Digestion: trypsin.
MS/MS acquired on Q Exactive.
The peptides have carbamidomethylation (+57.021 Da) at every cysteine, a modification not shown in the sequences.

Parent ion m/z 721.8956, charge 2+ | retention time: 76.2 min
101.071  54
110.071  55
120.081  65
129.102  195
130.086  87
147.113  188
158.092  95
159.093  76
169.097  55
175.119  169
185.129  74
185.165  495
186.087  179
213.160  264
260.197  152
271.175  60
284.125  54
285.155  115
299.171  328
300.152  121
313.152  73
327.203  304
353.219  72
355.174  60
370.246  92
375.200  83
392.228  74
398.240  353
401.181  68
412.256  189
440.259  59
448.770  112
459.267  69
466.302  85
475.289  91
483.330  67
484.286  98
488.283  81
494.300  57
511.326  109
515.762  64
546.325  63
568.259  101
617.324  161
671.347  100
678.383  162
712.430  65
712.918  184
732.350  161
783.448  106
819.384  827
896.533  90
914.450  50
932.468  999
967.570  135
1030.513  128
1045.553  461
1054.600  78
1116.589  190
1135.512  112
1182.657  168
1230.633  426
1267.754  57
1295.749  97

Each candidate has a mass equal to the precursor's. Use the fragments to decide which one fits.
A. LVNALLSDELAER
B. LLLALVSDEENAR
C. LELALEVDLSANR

(A)

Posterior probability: 99%
What each peak is: 158.09 y1-NH3, 175.12 y1, 185.13 internal-AL, 185.17 a2, 186.09 internal-NA, 213.16 b2, 285.16 internal-VNA, 299.17 internal-NAL, 327.20 b3, 370.25 a4, 375.20 y3, 398.24 b4, 412.26 internal-NALL, 483.33 a5, 488.28 y4, 494.30 b5-NH3, 511.33 b5, 617.32 y5, 732.35 y6, 819.38 y7, 914.45 y8-H2O, 932.47 y8, 1045.55 y9, 1116.59 y10, 1230.63 y11